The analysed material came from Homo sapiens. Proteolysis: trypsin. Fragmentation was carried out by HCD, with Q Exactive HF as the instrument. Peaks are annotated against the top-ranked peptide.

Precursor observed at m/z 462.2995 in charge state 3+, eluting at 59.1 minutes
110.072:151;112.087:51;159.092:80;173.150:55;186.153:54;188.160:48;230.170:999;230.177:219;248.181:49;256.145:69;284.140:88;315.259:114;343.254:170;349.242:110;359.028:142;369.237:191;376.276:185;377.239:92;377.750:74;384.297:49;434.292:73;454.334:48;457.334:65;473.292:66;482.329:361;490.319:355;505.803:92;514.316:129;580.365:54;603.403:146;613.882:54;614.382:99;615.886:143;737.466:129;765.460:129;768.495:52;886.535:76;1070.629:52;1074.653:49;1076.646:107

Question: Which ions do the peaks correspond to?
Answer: 112.087 [immonium R-NH3]; 159.092 [immonium W]; 230.170 [tag ion]; 315.259 [a1]; 343.254 [b1]; 376.276 [y1]; 473.292 [y2-NH3]; 482.329 [b2-NH3]; 490.319 [y2]; 603.403 [y3]; 765.460 [b4-NH3]; 886.535 [y5]

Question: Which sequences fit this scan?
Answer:
- [TMT6plex]-IRPWINK[TMT6plex] (very strong)

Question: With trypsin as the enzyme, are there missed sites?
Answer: None were missed.